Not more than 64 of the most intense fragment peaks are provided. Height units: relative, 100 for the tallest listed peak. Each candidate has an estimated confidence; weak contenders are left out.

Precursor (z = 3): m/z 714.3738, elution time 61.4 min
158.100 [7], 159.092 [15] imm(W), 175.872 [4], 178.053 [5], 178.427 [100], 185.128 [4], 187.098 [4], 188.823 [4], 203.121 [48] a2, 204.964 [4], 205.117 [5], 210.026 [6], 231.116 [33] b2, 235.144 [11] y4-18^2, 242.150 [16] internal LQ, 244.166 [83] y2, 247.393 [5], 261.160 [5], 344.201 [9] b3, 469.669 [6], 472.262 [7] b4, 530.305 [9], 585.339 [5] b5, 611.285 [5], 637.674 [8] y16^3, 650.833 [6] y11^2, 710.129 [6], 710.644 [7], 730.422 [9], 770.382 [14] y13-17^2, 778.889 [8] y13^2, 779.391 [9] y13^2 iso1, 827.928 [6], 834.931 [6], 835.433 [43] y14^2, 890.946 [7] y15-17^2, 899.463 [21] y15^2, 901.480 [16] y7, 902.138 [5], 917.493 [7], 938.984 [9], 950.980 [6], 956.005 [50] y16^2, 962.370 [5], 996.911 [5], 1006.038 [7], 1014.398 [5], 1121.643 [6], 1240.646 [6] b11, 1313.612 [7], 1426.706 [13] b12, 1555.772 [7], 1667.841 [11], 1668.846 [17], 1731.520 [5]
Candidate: MVLQLQQGDQVWVEKDPK - highly likely, 90%
Monoisotopic mass: 2140.0987 Da | Precursor mass error: +0.4 ppm | Backbone bonds with an ion: 8 of 17 | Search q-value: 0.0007 | Protein match: Complement C1q subcomponent subunit A (C1QA, P02745) | Residues: 205-222 | Termini: one end was not made by the enzyme

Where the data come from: This sample is of Homo sapiens origin. Conditions of this sample: material: synovial fluid, immunoprecipitated; clinical group: rheumatoid arthritis. The digestion used trypsin. Fragmentation: HCD; instrument: Orbitrap Fusion Lumos.